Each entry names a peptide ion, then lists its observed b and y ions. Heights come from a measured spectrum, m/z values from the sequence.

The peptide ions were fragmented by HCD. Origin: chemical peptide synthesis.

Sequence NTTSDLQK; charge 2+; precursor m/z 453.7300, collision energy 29
147.113 / 32.0 "y1"
216.098 / 33.0 "b2"
275.171 / 20.0 "y2"
346.185 / 2.0 "y6^2+"
388.255 / 23.0 "y3"
503.282 / 18.0 "y4"
590.314 / 69.0 "y5"
691.362 / 100.0 "y6"
792.410 / 13.0 "y7"

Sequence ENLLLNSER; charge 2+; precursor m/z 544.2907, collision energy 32
175.119 / 9.0 "y1"
244.093 / 37.0 "b2"
304.162 / 3.0 "y2"
357.177 / 21.0 "b3"
391.194 / 11.0 "y3"
470.261 / 3.0 "b4"
505.237 / 51.0 "y4"
618.321 / 100.0 "y5"
731.405 / 54.0 "y6"
844.489 / 22.0 "y7"

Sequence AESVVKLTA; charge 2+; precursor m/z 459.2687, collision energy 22
191.103 / 10.0 "y2"
201.087 / 64.0 "b2"
288.119 / 12.0 "b3"
304.187 / 2.0 "y3"
359.229 / 4.0 "y7^2+"
387.187 / 5.0 "b4"
414.745 / 8.0 "b8^2+"
423.750 / 3.0 "y8^2+"
432.282 / 12.0 "y4"
486.256 / 3.0 "b5"
531.350 / 32.0 "y5"
630.419 / 15.0 "y6"
717.451 / 100.0 "y7"
727.435 / 11.0 "b7"
828.483 / 8.0 "b8"
846.493 / 2.0 "y8"

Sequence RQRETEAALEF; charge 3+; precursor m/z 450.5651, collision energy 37
166.086 / 82.0 "y1"
221.138 / 2.0 "b3^2+"
285.167 / 5.0 "b2"
285.659 / 5.0 "b4^2+"
336.183 / 2.0 "b5^2+"
400.704 / 40.0 "b6^2+"
436.223 / 60.0 "b7^2+"
441.268 / 2.0 "b3"
471.741 / 100.0 "b8^2+"
528.283 / 30.0 "b9^2+"
592.805 / 17.0 "b10^2+"
800.401 / 1.0 "b6"
871.438 / 6.0 "b7"
942.475 / 13.0 "b8"

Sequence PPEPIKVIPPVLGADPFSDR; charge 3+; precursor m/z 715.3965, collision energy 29
175.119 / 6.0 "y1"
195.113 / 2.0 "b2"
311.153 / 4.0 "y5^2+"
324.155 / 8.0 "b3"
368.667 / 1.0 "y6^2+"
377.178 / 2.0 "y3"
381.231 / 4.0 "b7^2+"
437.773 / 6.0 "b8^2+"
486.300 / 13.0 "b9^2+"
489.238 / 3.0 "y9^2+"
534.292 / 3.0 "b5"
534.826 / 10.0 "b10^2+"
584.360 / 38.0 "b11^2+"
587.299 / 5.0 "y11^2+"
621.299 / 67.0 "y5"
635.825 / 100.0 "y12^2+"
640.902 / 23.0 "b12^2+"
662.387 / 8.0 "b6"
669.413 / 7.0 "b13^2+"
692.367 / 2.0 "y13^2+"
704.932 / 4.0 "b14^2+"
736.326 / 10.0 "y6"
761.456 / 7.0 "b7"
762.445 / 11.0 "b15^2+"
807.363 / 8.0 "y7"
864.385 / 43.0 "y8"
874.540 / 41.0 "b8"
911.017 / 1.0 "y17^2+"
977.469 / 30.0 "y9"
1076.537 / 6.0 "y10"
1167.714 / 6.0 "b11"
1173.590 / 18.0 "y11"
1270.643 / 11.0 "y12"